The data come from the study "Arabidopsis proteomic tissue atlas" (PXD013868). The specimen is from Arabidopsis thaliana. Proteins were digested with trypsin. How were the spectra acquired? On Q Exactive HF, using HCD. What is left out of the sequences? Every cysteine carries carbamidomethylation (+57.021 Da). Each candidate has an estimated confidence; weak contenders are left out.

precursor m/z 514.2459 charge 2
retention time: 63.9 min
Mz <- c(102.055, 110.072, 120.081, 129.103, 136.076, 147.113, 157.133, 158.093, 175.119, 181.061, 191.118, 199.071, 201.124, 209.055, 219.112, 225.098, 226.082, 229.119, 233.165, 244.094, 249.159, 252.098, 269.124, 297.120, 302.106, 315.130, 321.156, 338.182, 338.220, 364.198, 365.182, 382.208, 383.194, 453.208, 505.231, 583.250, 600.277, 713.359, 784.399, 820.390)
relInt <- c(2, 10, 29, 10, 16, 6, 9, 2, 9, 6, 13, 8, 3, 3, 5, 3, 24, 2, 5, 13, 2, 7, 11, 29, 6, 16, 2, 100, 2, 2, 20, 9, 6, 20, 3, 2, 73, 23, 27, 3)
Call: ENAIFDYR
Chance of being right: 0.99
Other contenders: -
Formula: C46H66N12O15 | Calculated monoisotopic mass: 1026.4771 Da | Mass error: +0.2 ppm | Backbone bonds with an ion: 6 of 7 | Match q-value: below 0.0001 | Observed mass: 1026.477 Da
Assignments: y1 at 175.119, y2 at 338.182, y3 at 453.208, y4 at 600.277, y5 at 713.359, y6 at 784.399, b2 at 244.094, b3 at 315.130, y1-17 at 158.093, y2-17 at 321.156, y4-17 at 583.250, b2-18 at 226.082, b3-18 at 297.120, a1 at 102.055, imm(F) at 120.081, imm(Y) at 136.076